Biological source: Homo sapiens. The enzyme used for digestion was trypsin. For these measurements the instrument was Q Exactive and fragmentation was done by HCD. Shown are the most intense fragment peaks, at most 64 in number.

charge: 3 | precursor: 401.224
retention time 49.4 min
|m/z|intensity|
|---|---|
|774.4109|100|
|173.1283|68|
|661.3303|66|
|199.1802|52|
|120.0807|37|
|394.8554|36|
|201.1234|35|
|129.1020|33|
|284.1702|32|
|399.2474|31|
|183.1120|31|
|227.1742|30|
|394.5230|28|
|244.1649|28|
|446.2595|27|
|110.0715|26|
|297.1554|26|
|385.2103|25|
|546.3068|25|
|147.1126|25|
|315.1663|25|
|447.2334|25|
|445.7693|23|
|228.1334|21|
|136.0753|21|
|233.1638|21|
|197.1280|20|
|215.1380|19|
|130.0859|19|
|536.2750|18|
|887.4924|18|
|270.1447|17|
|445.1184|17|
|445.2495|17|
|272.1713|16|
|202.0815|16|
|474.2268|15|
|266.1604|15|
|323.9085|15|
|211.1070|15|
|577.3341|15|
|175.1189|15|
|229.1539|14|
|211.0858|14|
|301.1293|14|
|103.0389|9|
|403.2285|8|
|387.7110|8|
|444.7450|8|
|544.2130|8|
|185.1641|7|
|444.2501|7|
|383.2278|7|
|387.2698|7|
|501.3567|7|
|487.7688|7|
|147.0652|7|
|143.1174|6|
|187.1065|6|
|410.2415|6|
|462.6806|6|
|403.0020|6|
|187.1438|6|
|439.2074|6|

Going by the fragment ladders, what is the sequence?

The precursor at m/z 401.224 with charge 3+ has a neutral mass of 1200.650 Da.

y series from the C-terminal end, starting value H2O + H+ (19.018):
y1 147.1126: +128.0948 = K
y2 284.1702: +137.0576 = H
y3 447.2334: +163.0632 = Y
y4 546.3068: +99.0734 = V
y5 661.3303: +115.0235 = D
y6 774.4109: +113.0806 = L/I
y7 887.4924: +113.0815 = L/I
Remaining mass between the last y ion and MH+: 314.17 = a gap that may be K + W (this step gives no order)

b series from the N-terminal end, starting value H+ (1.007):
b2 228.1334: +227.1261 = a gap that may be A + R, or L/I + N, or Q + V (this step gives no order)
b3 315.1663: +87.0329 = S

These steps get as far as <227.1261>SLLDVYHK, leaving the gaps open. Mass does not tell L from I, so L stands for either.

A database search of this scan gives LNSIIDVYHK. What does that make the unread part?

The gap of 227.1261 is LN, calculated 227.127.
The whole peptide comes to 1200.650 Da, against 1200.650 measured.

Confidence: 0.99
Explained peaks:
774.4109	y6
661.3303	y5
129.1020	y1-H2O
284.1702	y2
110.0715	Imm-H
297.1554	b3-H2O
546.3068	y4
147.1126	y1
315.1663	b3
447.2334	y3
228.1334	b2
136.0753	Imm-Y
130.0859	y1-NH3
536.2750	y9-NH3(2+)
887.4924	y7
266.1604	y2-H2O
211.1070	b2-NH3
387.7110	y6(2+)
444.2501	y7(2+)
487.7688	y8(2+)
410.2415	b4-H2O